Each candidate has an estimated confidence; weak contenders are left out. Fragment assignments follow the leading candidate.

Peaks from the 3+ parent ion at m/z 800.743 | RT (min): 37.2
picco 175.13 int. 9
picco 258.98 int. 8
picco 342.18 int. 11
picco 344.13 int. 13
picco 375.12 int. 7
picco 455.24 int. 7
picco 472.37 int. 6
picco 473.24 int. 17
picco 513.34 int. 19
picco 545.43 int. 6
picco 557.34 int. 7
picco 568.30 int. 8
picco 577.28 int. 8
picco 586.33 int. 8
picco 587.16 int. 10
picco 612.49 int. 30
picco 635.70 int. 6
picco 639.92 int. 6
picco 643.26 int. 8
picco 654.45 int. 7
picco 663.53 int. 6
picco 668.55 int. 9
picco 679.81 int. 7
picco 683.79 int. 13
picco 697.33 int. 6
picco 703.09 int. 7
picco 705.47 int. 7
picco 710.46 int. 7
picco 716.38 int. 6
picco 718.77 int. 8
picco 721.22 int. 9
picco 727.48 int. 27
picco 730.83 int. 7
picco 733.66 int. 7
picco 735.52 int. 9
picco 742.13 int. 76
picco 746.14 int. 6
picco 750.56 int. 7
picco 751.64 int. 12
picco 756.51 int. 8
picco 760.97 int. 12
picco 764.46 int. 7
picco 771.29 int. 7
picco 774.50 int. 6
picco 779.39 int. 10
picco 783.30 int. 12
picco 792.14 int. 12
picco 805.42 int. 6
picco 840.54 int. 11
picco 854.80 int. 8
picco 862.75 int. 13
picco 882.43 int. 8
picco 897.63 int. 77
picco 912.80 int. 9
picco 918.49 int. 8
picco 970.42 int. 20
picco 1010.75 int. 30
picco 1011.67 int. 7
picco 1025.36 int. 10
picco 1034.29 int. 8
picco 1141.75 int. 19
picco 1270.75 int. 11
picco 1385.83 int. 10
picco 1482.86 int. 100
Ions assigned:
y4+	513.34
y5+ +V	612.49
y6+ +D	727.48
y7+ +I	840.54
y8+ +G	897.63
y9+ +I	1010.75
y10+ +M	1141.75
y11+ +E	1270.75
y12+ +D	1385.83
y13+ +P	1482.86
y13++	742.13
y16++ +VEI	912.80
y17++ +D	970.42
y18++ +Q	1034.29
b5+	577.28
b7+ +VE	805.42
b8+ +I	918.49
y6-NH3+	710.46
y1+ or a2+	175.13
y9+ 13C	1011.67
Potential peptides:
1) TTMQDVEIPDEMIGIDVPLKR | 99%
Mods: none; Chemical formula: C103H174N26O35S2; Backbone bonds with an ion: 14 of 20; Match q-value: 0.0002; Observed mass: 2399.207 Da

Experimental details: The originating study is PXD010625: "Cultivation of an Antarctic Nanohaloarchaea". Cell pellet bead-beaten in RIPA buffer; proteins separated on 3-8% Tris-acetate gel, silver-stained, sliced by size range, reduced, alkylated, trypsin-digested in gel; nanoLC-MS/MS on Orbitrap Fusion Lumos. The sample: run type: fraction series; organism: Candidatus Nanohaloarchaeum antarcticus with Halorubrum lacusprofundi (enrichment co-culture); material: cells (whole cell protein extract); extract: SDS-PAGE gel slice, in-gel trypsin digest; fraction: gel slice 95-175 kDa. For digestion, trypsin was used. Measured on Orbitrap Fusion Lumos. Fragment tolerance: 0.5 m/z.